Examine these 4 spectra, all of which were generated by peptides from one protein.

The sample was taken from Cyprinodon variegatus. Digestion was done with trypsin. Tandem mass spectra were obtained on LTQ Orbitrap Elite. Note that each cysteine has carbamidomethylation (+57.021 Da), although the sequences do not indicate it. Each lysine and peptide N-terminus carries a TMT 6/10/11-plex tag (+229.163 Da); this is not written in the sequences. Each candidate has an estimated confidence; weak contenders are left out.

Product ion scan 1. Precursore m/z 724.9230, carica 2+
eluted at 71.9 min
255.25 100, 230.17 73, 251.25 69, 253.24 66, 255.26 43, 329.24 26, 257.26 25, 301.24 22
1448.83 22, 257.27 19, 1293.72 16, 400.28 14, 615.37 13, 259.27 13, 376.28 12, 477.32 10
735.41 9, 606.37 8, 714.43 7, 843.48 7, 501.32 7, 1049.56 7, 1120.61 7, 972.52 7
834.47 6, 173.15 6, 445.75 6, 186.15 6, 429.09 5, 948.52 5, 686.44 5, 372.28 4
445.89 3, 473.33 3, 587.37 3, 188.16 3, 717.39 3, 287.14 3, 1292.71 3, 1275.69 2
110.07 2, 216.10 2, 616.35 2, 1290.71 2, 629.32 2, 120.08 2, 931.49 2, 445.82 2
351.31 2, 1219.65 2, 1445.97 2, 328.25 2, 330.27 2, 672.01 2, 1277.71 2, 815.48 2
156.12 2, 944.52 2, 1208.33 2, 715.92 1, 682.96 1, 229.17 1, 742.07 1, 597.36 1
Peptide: VATNVEETK, probability 0.99
Assignments:
230.17 intact tag
287.14 int. ATN
301.24 a1
329.24 b1
372.28 a2
376.28 y1
400.28 b2
473.33 a3
477.32 y2
501.32 b3
587.37 a4
597.36 b4-H2O
606.37 y3
615.37 b4
686.44 a5
714.43 b5
715.92 prec-H2O++
717.39 y4-H2O
735.41 y4
815.48 a6
834.47 y5
843.48 b6
931.49 y6-NH3
944.52 a7
948.52 y6
972.52 b7
1049.56 y7
1120.61 y8
1448.83 prec

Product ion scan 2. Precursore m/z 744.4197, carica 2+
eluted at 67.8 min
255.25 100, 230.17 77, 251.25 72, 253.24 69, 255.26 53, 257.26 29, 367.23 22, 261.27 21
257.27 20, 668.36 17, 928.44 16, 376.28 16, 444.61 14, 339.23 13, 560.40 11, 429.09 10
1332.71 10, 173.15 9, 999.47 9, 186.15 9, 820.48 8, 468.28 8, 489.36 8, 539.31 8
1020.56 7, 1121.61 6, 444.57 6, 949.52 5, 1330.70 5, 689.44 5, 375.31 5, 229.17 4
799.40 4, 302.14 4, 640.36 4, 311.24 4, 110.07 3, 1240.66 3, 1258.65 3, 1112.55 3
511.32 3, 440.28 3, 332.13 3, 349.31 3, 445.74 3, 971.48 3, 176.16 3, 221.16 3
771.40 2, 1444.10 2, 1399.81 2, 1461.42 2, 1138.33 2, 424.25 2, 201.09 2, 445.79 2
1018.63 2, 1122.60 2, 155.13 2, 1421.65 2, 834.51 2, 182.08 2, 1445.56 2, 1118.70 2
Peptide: HTAEMEALK, probability 0.99
Assignments:
110.07 imm. H
230.17 intact tag
302.14 int. TAE
332.13 int. AEM
339.23 a1
367.23 b1
376.28 y1
440.28 a2
468.28 b2
489.36 y2
511.32 a3
539.31 b3
560.40 y3
640.36 a4
668.36 b4
689.44 y4
771.40 a5
799.40 b5
820.48 y5
928.44 b6
949.52 y6
971.48 a7
999.47 b7
1020.56 y7
1112.55 b8
1121.61 y8

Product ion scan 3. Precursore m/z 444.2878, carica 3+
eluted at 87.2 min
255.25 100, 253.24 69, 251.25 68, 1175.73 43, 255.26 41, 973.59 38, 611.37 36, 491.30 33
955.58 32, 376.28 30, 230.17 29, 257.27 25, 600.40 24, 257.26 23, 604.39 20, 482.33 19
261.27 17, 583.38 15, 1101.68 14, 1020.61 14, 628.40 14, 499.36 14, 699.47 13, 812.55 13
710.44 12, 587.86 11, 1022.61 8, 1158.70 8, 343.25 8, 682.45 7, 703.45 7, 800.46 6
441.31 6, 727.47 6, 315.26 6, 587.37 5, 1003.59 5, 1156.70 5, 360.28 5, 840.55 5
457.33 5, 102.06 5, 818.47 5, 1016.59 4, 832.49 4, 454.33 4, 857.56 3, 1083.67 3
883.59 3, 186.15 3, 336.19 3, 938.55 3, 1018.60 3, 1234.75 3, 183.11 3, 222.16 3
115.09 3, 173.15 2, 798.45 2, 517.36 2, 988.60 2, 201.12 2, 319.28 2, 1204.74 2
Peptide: LREVLDK, probability 0.99
Assignments:
102.06 imm. E
230.17 intact tag
315.26 a1
343.25 b1
376.28 y1
482.33 b2-NH3
491.30 y2
499.36 b2
587.37 y3-NH3
600.40 a3
604.39 y3
611.37 b3-NH3
628.40 b3
699.47 a4
703.45 y4
710.44 b4-NH3
727.47 b4
812.55 a5
832.49 y5
840.55 b5
938.55 b6-NH3
955.58 b6
988.60 y6

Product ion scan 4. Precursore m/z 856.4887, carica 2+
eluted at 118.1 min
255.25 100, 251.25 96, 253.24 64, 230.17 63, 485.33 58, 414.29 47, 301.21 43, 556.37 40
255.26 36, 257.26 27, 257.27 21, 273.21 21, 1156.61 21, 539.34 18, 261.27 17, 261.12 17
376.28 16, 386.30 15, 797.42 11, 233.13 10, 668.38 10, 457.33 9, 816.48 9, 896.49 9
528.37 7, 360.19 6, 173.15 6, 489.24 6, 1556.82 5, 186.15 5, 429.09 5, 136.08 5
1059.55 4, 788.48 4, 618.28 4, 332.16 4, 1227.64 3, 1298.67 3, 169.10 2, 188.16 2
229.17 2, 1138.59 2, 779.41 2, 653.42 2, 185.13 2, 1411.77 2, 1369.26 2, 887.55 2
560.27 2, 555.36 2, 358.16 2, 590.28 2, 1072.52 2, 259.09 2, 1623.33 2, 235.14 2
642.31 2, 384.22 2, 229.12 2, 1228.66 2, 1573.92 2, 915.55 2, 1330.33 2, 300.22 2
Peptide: ALAAPYVEEYK, probability 0.99
Assignments:
136.08 imm. Y
230.17 intact tag
273.21 a1
301.21 b1
332.16 int. APY
358.16 int. VEE
360.19 int. PYV
376.28 y1
386.30 a2
414.29 b2
457.33 a3
485.33 b3
489.24 int. PYVE
528.37 a4
539.34 y2
556.37 b4
618.28 int. PYVEE
653.42 b5
668.38 y3
779.41 y4-H2O
788.48 a6
797.42 y4
816.48 b6
896.49 y5
915.55 b7
1059.55 y6
1138.59 y7-H2O
1156.61 y7
1227.64 y8
1298.67 y9
1411.77 y10

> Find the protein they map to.
Apolipoprotein A-Ib (A0A3Q2D4Y7).

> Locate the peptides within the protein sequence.
LREVLDK (124-130), HTAEMEALK (150-158), VATNVEETK (172-180), ALAAPYVEEYK (203-213).

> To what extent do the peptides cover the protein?
Of the 263 residues in the protein, the peptides cover 36, or 14%.